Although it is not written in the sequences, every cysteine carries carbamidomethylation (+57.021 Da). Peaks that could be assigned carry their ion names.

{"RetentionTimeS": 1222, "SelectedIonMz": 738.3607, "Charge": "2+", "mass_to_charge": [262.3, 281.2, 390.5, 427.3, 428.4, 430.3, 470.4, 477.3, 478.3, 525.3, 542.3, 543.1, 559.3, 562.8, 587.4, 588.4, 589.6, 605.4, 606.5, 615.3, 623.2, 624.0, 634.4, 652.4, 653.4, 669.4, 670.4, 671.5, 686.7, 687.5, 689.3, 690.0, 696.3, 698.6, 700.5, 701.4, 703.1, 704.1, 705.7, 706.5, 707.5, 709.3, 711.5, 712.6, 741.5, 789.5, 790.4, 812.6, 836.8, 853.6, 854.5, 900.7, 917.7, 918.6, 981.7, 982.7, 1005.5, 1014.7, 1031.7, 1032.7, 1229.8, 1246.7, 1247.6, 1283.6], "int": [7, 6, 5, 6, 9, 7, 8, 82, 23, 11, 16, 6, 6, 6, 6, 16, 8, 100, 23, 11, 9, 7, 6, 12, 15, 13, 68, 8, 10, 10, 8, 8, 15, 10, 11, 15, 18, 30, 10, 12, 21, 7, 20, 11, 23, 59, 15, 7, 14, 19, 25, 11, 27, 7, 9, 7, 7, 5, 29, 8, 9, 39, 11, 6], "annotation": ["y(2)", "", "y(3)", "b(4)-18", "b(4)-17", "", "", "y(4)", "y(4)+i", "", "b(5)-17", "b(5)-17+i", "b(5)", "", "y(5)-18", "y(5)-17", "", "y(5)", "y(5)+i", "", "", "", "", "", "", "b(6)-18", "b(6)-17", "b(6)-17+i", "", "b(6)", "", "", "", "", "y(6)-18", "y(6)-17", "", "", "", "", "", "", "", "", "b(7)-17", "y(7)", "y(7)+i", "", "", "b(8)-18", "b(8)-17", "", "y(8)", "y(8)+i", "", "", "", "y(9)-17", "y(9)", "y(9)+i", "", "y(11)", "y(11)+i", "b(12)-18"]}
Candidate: QTSQNQALQSQSR
Posterior probability: 99%
Next best: none
Modifications: none; Theoretical neutral mass: 1474.7124 Da; Mass error: -3.8 ppm; Bonds covered: 8 of 12; From protein: Protein Gawky (gw, Q8SY33)

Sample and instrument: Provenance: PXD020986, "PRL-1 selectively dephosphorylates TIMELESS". The origin of the sample is Drosophila melanogaster. The sample: strain: S2; material: cells, immunoprecipitated gel band. Protein cleavage by trypsin. MS instrument: LTQ Orbitrap Elite | fragmentation: CID. MS2 resolution: low (0.5 m/z tolerance).